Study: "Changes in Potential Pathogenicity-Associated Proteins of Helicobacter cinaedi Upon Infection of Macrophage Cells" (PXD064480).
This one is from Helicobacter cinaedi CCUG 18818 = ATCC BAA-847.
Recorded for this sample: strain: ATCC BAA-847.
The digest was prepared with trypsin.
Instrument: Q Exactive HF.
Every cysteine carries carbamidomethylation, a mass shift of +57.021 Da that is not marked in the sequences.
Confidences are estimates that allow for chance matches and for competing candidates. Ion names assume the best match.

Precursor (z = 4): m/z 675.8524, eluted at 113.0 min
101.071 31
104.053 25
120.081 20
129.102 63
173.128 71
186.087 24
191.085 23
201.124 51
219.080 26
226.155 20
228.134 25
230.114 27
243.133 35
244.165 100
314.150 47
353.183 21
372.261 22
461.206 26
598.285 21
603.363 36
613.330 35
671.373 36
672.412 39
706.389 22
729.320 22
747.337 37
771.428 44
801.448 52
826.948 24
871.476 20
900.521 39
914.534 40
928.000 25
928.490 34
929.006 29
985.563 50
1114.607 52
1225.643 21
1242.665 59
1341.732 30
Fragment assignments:
| m/z | ion |
|---|---|
| 244.165 | y2 |
| 372.261 | y3 |
| 672.412 | y6 |
| 801.448 | y7 |
| 914.534 | y8 |
| 985.563 | y9 |
| 1114.607 | y10 |
| 1242.665 | y11 |
| 1341.732 | y12 |
| 671.373 | y12^2 |
| 771.428 | y14^2 |
| 928.000 | y17^2 |
| 219.080 | b2 |
| 461.206 | b4 |
| 747.337 | b7 |
| 129.102 | y1-H2O |
| 226.155 | y2-H2O |
| 1225.643 | y11-NH3 |
| 613.330 | y11-NH3^2 |
| 826.948 | y15-NH3^2 |
| 314.150 | b3-H2O |
| 729.320 | b7-H2O |
| 191.085 | a2 |
| 173.128 | int. SL-CO |
| 186.087 | int. QG |
| 201.124 | int. SL |
| 228.134 | int. VQ |
| 230.114 | int. TQ |
| 243.133 | int. LE |
| 101.071 | Q immonium |
| 104.053 | M immonium |
Candidate sequences:
1) MSLETQGVNAQSLVQEALETQAKPK (confidence 0.99)
Error: +0.2 ppm
Share of listed intensity explained: 83%
Backbone bonds with an ion: 14 of 24
Measured neutral mass: 2699.380 Da